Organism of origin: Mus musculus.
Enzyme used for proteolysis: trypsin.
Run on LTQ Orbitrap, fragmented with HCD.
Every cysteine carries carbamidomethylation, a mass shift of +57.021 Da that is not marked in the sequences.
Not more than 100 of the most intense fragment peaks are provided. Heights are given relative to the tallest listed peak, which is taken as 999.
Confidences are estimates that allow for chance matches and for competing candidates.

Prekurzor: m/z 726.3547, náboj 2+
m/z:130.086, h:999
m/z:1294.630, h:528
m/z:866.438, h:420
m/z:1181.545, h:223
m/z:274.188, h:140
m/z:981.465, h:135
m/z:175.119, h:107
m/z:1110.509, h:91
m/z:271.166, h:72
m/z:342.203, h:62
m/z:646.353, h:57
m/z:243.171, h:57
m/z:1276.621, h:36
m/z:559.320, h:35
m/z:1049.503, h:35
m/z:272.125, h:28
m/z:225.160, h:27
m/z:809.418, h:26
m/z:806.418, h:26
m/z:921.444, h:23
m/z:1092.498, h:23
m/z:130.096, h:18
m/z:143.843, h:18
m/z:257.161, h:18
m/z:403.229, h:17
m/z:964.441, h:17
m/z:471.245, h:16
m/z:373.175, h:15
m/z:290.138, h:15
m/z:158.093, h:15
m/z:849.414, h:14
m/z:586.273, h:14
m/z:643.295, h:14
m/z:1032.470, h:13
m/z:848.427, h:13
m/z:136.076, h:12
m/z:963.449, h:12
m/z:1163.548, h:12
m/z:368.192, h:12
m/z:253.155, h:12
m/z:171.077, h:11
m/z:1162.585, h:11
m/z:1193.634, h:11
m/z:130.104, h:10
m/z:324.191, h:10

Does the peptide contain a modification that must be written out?
Yes. Modification(s): dimethylation on the N-terminus.

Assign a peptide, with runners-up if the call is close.
[+28.0313]-ELAEDGYSGVEVR
P(correct): 90%

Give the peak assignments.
{"130.086": "a1", "136.076": "Y immonium", "158.093": "y1-NH3", "175.119": "y1", "243.171": "a2", "253.155": "b2-H2O", "257.161": "y2-NH3", "271.166": "b2", "274.188": "y2", "324.191": "b3-H2O", "342.203": "b3", "373.175": "int SGVE", "403.229": "y3", "471.245": "b4", "559.320": "y5", "586.273": "b5", "643.295": "b6", "646.353": "y6", "809.418": "y7", "848.427": "y8-H2O", "849.414": "y8-NH3", "866.438": "y8", "963.449": "y9-H2O", "964.441": "y9-NH3", "981.465": "y9", "1092.498": "y10-H2O", "1110.509": "y10", "1181.545": "y11", "1276.621": "y12-H2O", "1294.630": "y12"}

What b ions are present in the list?
b2, b3, b4, b5 and b6.

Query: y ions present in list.
y1, y2, y3, y5, y6, y7, y8, y9, y10, y11 and y12.

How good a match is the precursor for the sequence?
m/z (calc) = 726.3543; error = +0.6 ppm.